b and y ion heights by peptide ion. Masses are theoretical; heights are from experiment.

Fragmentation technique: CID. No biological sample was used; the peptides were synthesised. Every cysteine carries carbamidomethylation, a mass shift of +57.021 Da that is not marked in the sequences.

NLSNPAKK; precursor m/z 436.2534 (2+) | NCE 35
	644.373 = 1000 y6
	228.134 = 202 b2
	379.232 = 147 y7²⁺
	557.341 = 106 y5
	443.298 = 75 y4
	725.394 = 36 b7
	147.113 = 35 y1
	315.166 = 34 b3
	346.245 = 32 y3
	322.690 = 27 y6²⁺
	429.209 = 25 b4
	757.457 = 22 y7
	275.208 = 20 y2
	597.299 = 18 b6
	526.262 = 5 b5
	363.201 = 2 b7²⁺
	222.152 = 1 y4²⁺

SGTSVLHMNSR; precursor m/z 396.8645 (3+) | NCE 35
	472.243 = 1000 y8²⁺
	379.192 = 443 y6²⁺
	522.766 = 285 y9²⁺
	428.727 = 165 y7²⁺
	376.194 = 150 y3
	333.140 = 130 b4
	507.234 = 106 y4
	551.277 = 93 y10²⁺
	322.650 = 69 y5²⁺
	145.061 = 42 b2
	246.108 = 40 b3
	254.121 = 21 y4²⁺
	432.209 = 17 b5
	175.119 = 16 y1
	644.293 = 15 y5
	464.221 = 13 b9²⁺
	262.151 = 11 y2
	545.293 = 10 b6
	757.377 = 4 y6
	682.352 = 1 b7
	188.601 = 1 y3²⁺
	856.446 = 1 y7
	813.392 = 1 b8
	943.478 = 1 y8
	927.435 = 1 b9

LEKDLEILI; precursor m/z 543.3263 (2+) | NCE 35
	477.779 = 1000 b8²⁺
	841.467 = 837 b7
	954.551 = 390 b8
	245.186 = 274 y2
	728.383 = 174 b6
	843.519 = 168 y7
	421.237 = 139 b7²⁺
	599.340 = 113 b5
	243.134 = 77 b2
	358.270 = 68 y3
	486.256 = 49 b4
	715.424 = 40 y6
	600.397 = 40 y5
	371.229 = 36 b3
	972.561 = 15 y8
	422.263 = 14 y7²⁺
	364.695 = 1 b6²⁺

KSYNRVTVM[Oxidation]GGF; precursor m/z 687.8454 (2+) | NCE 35
	605.306 = 1000 b11²⁺
	948.526 = 693 b8
	1246.589 = 639 y11
	548.284 = 498 b9²⁺
	427.165 = 324 y4
	748.410 = 284 b6
	627.281 = 266 y6
	849.458 = 236 b7
	576.795 = 235 b10²⁺
	1159.556 = 212 y10
	649.342 = 174 b5
	526.233 = 161 y5
	474.767 = 135 b8²⁺
	996.493 = 127 y9
	1095.562 = 89 b9
	498.750 = 88 y9²⁺
	882.450 = 88 y8
	726.349 = 67 y7
	280.129 = 48 y3
	580.282 = 46 y10²⁺
	493.241 = 39 b4
	223.108 = 36 y2
	425.233 = 34 b7²⁺
	1209.604 = 31 b11
	216.134 = 18 b2
	379.198 = 15 b3
	1152.583 = 15 b10

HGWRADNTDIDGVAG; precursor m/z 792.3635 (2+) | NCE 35
	719.329 = 1000 b13²⁺
	754.847 = 773 b14²⁺
	669.795 = 449 b12²⁺
	641.284 = 237 b11²⁺
	1053.450 = 90 b9
	723.332 = 76 b6
	527.228 = 67 b9²⁺
	1166.534 = 61 b10
	583.771 = 48 b10²⁺
	1281.561 = 43 b11
	646.304 = 35 y7
	695.323 = 27 y13²⁺
	531.277 = 25 y6
	747.352 = 25 y8
	608.305 = 24 b5
	1389.639 = 22 y13
	837.375 = 21 b7
	938.423 = 18 b8
	602.284 = 17 y12²⁺
	1338.582 = 16 b12
	1446.661 = 16 y14
	537.268 = 14 b4
	418.193 = 14 y5
	976.422 = 12 y10
	861.395 = 12 y9
	1203.560 = 11 y12
	1437.651 = 9 b13
	381.167 = 7 b3
	303.166 = 5 y4
	1047.459 = 4 y11
	246.145 = 2 y3
	419.191 = 2 b7²⁺
	469.715 = 1 b8²⁺

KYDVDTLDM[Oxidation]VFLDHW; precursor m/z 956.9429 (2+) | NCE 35
	854.898 = 1000 b14²⁺
	1292.598 = 560 y10
	621.288 = 546 b5
	717.336 = 506 y5
	1078.466 = 448 y8
	963.439 = 383 y7
	1571.730 = 383 b13
	1407.625 = 359 y11
	835.420 = 351 b7
	1343.619 = 341 b11
	1196.550 = 318 b10
	342.156 = 222 y2
	1456.703 = 216 b12
	570.267 = 208 y4
	1191.550 = 198 y9
	1506.693 = 174 y12
	816.404 = 172 y6
	457.183 = 165 y3
	1621.720 = 165 y13
	407.193 = 155 b3
	506.261 = 149 b4
	722.336 = 101 b6
	1784.784 = 90 y14
	1097.482 = 90 b9
	704.316 = 67 y11²⁺
	292.166 = 43 b2
	672.313 = 32 b11²⁺
	786.369 = 23 b13²⁺
	753.850 = 21 y12²⁺
	811.364 = 17 y13²⁺
	549.245 = 14 b9²⁺
	598.779 = 12 b10²⁺
	1708.789 = 9 b14
	950.447 = 9 b8
	646.803 = 6 y10²⁺
	539.737 = 5 y8²⁺
	596.279 = 5 y9²⁺
	482.223 = 3 y7²⁺
	418.213 = 1 b7²⁺

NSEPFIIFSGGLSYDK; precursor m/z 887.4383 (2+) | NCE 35
	973.463 = 1000 y9
	1443.752 = 977 y13
	1086.547 = 873 y10
	722.380 = 562 y13²⁺
	826.394 = 412 y8
	801.414 = 399 b7
	688.330 = 319 b6
	739.362 = 318 y7
	786.901 = 205 y14²⁺
	512.235 = 183 y4
	1199.631 = 146 y11
	948.483 = 135 b8
	331.125 = 109 b3
	682.341 = 106 y6
	1262.642 = 98 b12
	1035.515 = 95 b9
	830.417 = 75 y15²⁺
	425.203 = 71 y3
	1349.674 = 54 b13
	1572.794 = 47 y14
	575.246 = 46 b5
	1092.536 = 43 b10
	625.319 = 43 y5
	1512.737 = 41 b14
	1346.699 = 37 y12
	1627.764 = 35 b15
	1149.557 = 33 b11
	262.140 = 16 y2
	428.178 = 7 b4
	487.235 = 6 y9²⁺
	600.319 = 3 y11²⁺
	413.701 = 2 y8²⁺
	1659.826 = 1 y15
	543.777 = 1 y10²⁺

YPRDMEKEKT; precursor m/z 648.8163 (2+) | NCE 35
	589.287 = 1000 b9²⁺
	920.429 = 178 b7
	1049.472 = 168 b8
	525.240 = 149 b8²⁺
	792.334 = 78 b6
	532.251 = 58 b4
	765.381 = 32 y6
	505.298 = 27 y4
	248.160 = 22 y2
	518.758 = 20 y8²⁺
	567.285 = 16 y9²⁺
	460.718 = 15 b7²⁺
	880.408 = 10 y7
	663.292 = 9 b5
	377.203 = 9 y3
	417.224 = 8 b3
	634.341 = 4 y5
	1036.509 = 3 y8
	383.194 = 1 y6²⁺
	440.708 = 1 y7²⁺
	261.123 = 1 b2
	1133.562 = 1 y9

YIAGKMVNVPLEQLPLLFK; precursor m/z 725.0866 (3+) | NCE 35
	949.053 = 1000 y17²⁺
	599.366 = 652 y10²⁺
	976.528 = 551 b9
	705.921 = 387 y12²⁺
	617.402 = 320 y5
	987.587 = 314 y8
	1197.724 = 235 y10
	858.545 = 199 y7
	940.539 = 197 b17²⁺
	877.460 = 180 b8
	658.358 = 170 b12²⁺
	778.929 = 169 b14²⁺
	1014.074 = 139 b18²⁺
	488.768 = 132 b9²⁺
	913.534 = 123 y16²⁺
	664.349 = 121 b6
	648.900 = 120 y11²⁺
	593.836 = 117 b11²⁺
	827.455 = 107 b15²⁺
	885.023 = 101 y15²⁺
	1005.595 = 85 y18²⁺
	730.486 = 81 y6
	537.294 = 77 b10²⁺
	883.997 = 69 b16²⁺
	763.417 = 68 b7
	277.155 = 64 b2
	533.308 = 49 b5
	520.349 = 46 y4
	1100.671 = 45 y9
	294.181 = 45 y2
	550.839 = 41 y9²⁺
	439.234 = 40 b8²⁺
	1186.665 = 36 b11
	494.297 = 31 y8²⁺
	755.456 = 29 y13²⁺
	1073.581 = 23 b10
	407.265 = 16 y3
	348.192 = 12 b3
	1315.708 = 12 b12
	405.213 = 10 b4
	309.205 = 10 y5²⁺
	267.158 = 7 b5²⁺
	382.212 = 5 b7²⁺
	1410.836 = 3 y12

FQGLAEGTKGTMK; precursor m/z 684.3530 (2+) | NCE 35
	1092.572 = 1000 y11
	922.466 = 976 y9
	546.790 = 714 y11²⁺
	851.429 = 562 y8
	436.222 = 450 y4
	722.387 = 449 y7
	276.134 = 369 b2
	333.156 = 314 b3
	333.186 = 314 y6²⁺
	611.300 = 196 b12²⁺
	1221.593 = 169 b12
	610.819 = 147 y12²⁺
	1035.550 = 133 y10
	665.365 = 130 y6
	564.317 = 126 y5
	446.240 = 111 b4
	461.737 = 107 y9²⁺
	1090.553 = 106 b11
	646.320 = 106 b6
	278.153 = 72 y2
	804.389 = 68 b8
	517.277 = 68 b5
	1220.630 = 61 y12
	703.341 = 52 b7
	379.201 = 49 y3
	518.279 = 43 y10²⁺
	495.256 = 41 b10²⁺
	426.218 = 35 y8²⁺
	932.484 = 34 b9
	989.505 = 24 b10